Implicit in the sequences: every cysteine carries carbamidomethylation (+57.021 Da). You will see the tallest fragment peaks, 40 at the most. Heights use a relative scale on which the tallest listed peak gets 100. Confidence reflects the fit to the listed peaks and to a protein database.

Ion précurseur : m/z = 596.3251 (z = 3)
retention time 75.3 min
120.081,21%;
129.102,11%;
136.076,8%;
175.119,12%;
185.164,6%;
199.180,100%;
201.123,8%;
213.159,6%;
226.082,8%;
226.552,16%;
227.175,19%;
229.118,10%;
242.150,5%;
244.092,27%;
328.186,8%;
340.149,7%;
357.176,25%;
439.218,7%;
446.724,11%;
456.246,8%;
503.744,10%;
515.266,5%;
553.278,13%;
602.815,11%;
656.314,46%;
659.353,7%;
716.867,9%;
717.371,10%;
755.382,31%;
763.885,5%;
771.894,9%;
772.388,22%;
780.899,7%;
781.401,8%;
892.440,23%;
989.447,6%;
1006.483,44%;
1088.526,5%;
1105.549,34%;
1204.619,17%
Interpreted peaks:
ion	m/z
y1	175.119
y5	656.314
y6	755.382
y7	892.440
y7²⁺	446.724
y8	1006.483
y8²⁺	503.744
y9	1105.549
y9²⁺	553.278
y10	1204.619
y10²⁺	602.815
y11²⁺	659.353
y12²⁺	716.867
y13²⁺	780.899
b2	227.175
y8-NH3	989.447
y9-NH3	1088.526
y13-H2O²⁺	771.894
y13-NH3²⁺	772.388
a2	199.180
IV-CO internal	185.164
DI-CO internal	201.123
IV internal	213.159
DI internal	229.118
IQ internal	242.150
QD internal	244.092
DIV internal	328.186
IQD internal	357.176
QDIV internal	456.246
immonium F	120.081
immonium Y	136.076
y12²⁺ iso1	717.371
y13²⁺ iso1	781.401
Candidate: LIQDIVVNHVGNYFR
Match confidence: confident
Chemical formula: C82H127N23O22
Calculated monoisotopic mass: 1785.9526 Da
Error: +0.5 ppm
Share of listed intensity explained: 91%
Bonds covered: 10 of 14
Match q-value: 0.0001
From protein: Alpha-amylase (Ferpe_1956, H9UER2)
Location: 157-171
Precursor neutral mass: 1785.953 Da
Order not shown by the fragments: G11-F14

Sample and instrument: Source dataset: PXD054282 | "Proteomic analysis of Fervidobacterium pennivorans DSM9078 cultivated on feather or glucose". Sample species: Fervidobacterium pennivorans DSM 9078. Sample details: strain: DSM 9078; genome: CP003260. The protein sample was treated with trypsin for digestion. The instrument used was Orbitrap Exploris 480.